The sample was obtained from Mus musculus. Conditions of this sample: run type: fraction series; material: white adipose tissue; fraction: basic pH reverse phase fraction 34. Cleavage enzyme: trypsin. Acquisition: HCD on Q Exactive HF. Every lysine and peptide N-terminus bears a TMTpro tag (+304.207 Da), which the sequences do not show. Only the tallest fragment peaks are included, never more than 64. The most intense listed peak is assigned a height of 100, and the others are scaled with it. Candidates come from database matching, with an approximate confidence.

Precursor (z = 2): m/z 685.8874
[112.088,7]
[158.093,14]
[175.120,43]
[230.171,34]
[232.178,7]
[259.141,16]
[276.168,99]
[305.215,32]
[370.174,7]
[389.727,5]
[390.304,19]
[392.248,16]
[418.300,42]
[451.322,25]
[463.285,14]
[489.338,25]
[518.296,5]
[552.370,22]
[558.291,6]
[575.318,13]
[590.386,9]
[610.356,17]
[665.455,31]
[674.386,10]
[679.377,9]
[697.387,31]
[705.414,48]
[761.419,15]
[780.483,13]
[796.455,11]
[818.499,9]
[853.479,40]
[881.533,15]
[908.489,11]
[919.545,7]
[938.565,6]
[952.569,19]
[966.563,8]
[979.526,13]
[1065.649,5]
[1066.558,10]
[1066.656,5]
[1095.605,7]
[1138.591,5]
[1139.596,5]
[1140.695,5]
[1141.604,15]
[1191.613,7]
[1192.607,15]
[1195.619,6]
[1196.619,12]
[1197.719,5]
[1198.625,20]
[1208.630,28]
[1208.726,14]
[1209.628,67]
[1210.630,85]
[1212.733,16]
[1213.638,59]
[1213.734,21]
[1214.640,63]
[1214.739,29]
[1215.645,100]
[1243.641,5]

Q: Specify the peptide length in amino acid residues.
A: Residues: 10.

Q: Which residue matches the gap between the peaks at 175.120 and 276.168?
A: The match is threonine (T): gap 101.048, residue mass 101.048.

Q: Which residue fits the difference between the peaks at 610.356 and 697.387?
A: gap=87.031; residue=serine (S); residue mass=87.032

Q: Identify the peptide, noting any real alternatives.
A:
* SAFSVGLETR (99%)

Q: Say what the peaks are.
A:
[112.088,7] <imm R-NH3>
[158.093,14] <y1-NH3+>
[175.120,43] <y1+>
[230.171,34] <unknown>
[232.178,7] <unknown>
[259.141,16] <y2-NH3+>
[276.168,99] <y2+>
[305.215,32] <whole tag>
[370.174,7] <unknown>
[389.727,5] <unknown>
[390.304,19] <unknown>
[392.248,16] <b1+>
[418.300,42] <unknown>
[451.322,25] <unknown>
[463.285,14] <b2+>
[489.338,25] <unknown>
[518.296,5] <y4+>
[552.370,22] <unknown>
[558.291,6] <y5-NH3+>
[575.318,13] <y5+>
[590.386,9] <unknown>
[610.356,17] <b3+>
[665.455,31] <unknown>
[674.386,10] <y6+>
[679.377,9] <b4-H2O+>
[697.387,31] <b4+>
[705.414,48] <unknown>
[761.419,15] <y7+>
[780.483,13] <unknown>
[796.455,11] <b5+>
[818.499,9] <unknown>
[853.479,40] <b6+>
[881.533,15] <unknown>
[908.489,11] <y8+>
[919.545,7] <unknown>
[938.565,6] <a7+>
[952.569,19] <unknown>
[966.563,8] <b7+>
[979.526,13] <y9+>
[1065.649,5] <unknown>
[1066.558,10] <unknown>
[1066.656,5] <unknown>
[1095.605,7] <b8+>
[1138.591,5] <unknown>
[1139.596,5] <unknown>
[1140.695,5] <unknown>
[1141.604,15] <unknown>
[1191.613,7] <unknown>
[1192.607,15] <unknown>
[1195.619,6] <unknown>
[1196.619,12] <unknown>
[1197.719,5] <unknown>
[1198.625,20] <unknown>
[1208.630,28] <unknown>
[1208.726,14] <unknown>
[1209.628,67] <unknown>
[1210.630,85] <unknown>
[1212.733,16] <unknown>
[1213.638,59] <unknown>
[1213.734,21] <unknown>
[1214.640,63] <unknown>
[1214.739,29] <unknown>
[1215.645,100] <unknown>
[1243.641,5] <unknown>
Probable co-eluting peptide: LATDLTK (2+, m/z 685.44): y1+ 451.32, b2+ 489.34, y2+ 552.37, b3+ 590.39, y3+ 665.46, b4+ 705.41, y4+ 780.48, b5+ 818.50, y5+ 881.53, b6+ 919.55, y6+ 952.57